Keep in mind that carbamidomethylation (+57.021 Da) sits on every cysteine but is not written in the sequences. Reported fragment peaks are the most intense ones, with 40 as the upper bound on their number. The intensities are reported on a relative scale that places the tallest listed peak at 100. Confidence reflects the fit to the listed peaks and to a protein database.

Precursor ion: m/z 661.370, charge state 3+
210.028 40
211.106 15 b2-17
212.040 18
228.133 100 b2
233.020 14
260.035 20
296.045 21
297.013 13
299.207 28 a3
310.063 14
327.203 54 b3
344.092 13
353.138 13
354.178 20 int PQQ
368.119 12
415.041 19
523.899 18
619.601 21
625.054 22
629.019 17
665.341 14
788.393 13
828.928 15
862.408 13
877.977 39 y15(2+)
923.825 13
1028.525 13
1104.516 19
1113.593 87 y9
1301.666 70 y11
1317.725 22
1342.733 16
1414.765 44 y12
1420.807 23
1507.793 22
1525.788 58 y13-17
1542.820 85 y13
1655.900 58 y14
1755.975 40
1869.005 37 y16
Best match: LNVLQLSTPQQNELKEK
Match probability: 0.90
Also possible: nothing close
Mods: none
Molecular formula: C86H148N24O29
Calculated monoisotopic mass: 1981.0844 Da
Bonds covered: 7 of 16
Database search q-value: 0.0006
Source protein: Uncharacterized protein YMR124W (YMR124W, P39523)
Protein positions: 486-502

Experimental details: The sample was taken from Saccharomyces cerevisiae. Digestion of the proteins employed trypsin. Mass spectrometer used: impact II. These are deconvoluted peaks, so an ion of higher charge, the precursor included, can appear at its 1+ m/z.